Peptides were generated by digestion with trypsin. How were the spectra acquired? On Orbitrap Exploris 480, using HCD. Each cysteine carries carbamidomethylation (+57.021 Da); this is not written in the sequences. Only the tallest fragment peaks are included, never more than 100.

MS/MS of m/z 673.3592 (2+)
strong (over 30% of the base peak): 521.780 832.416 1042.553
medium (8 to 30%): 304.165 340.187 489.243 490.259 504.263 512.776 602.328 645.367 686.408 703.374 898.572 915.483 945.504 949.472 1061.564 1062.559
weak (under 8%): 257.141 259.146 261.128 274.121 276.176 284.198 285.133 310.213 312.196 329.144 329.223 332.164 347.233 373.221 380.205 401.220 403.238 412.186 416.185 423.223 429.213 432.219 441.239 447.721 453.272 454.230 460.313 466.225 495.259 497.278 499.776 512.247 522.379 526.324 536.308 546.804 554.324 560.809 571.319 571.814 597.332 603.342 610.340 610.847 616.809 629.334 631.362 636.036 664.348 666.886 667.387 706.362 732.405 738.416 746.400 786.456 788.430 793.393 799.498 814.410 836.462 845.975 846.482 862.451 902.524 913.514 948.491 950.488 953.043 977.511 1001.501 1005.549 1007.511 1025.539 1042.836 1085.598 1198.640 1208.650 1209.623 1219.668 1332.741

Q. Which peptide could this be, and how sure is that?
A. FGVPLETLGQER [secure, 99%]

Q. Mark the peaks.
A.
521.78: y9²⁺
1042.55: b10
832.42: y7
703.37: y6
945.50: y8
489.24: y4
340.19: int PLE
512.78: y9-H2O²⁺
602.33: y5
304.17: b3
571.32: y10²⁺
664.35: precursor-H2O²⁺
1198.64: y11
814.41: y7-H2O
1025.54: b10-NH3
432.22: y3
401.22: b4
310.21: int VPL
276.18: a3
373.22: a4